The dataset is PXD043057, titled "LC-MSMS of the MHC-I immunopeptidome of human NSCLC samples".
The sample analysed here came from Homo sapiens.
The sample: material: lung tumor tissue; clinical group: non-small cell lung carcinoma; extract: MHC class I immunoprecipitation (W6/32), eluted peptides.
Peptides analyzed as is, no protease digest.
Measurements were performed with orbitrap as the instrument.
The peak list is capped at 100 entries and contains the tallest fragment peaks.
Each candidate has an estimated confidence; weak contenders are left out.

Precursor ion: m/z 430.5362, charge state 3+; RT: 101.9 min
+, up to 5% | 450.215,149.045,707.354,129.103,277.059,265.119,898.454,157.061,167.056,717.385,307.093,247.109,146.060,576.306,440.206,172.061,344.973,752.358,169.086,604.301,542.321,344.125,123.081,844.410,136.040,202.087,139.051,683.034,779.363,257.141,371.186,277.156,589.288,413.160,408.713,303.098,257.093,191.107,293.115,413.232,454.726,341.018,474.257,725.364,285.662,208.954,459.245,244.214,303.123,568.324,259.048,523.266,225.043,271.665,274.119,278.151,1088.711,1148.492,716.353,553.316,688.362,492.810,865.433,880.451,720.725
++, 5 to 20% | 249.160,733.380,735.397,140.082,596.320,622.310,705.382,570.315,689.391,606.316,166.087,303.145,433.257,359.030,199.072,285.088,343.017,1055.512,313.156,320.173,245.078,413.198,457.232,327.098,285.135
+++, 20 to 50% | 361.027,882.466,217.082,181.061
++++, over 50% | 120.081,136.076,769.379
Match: DEYIYRHFF
Reliability: 0.99
PTMs: none
Theoretical neutral mass: 1288.5877 Da
Precursor error: -0.7 ppm
Protein's organism: Homo sapiens
Neutral mass: 1288.587 Da
Residues the ladder does not order: D1-E2
Ions assigned:
immonium F	120.081
immonium Y	136.076
y1	166.087
a2	217.082
b2	245.078
int. YI-CO	249.160
int. HF-CO	257.141
int. EY-CO	265.119
int. YI	277.156
int. HF	285.135
int. EY	293.115
y2	313.156
int. YR	320.173
int. IYR	433.257
y3	450.215
int. YRH	457.232
y7(2+)	523.266
int. IYRH	570.315
y4-NH3	589.288
int. YIYR	596.320
int. YRHF	604.301
y4	606.316
y5-NH3	752.358
y5	769.379
y6-NH3	865.433
y6	882.466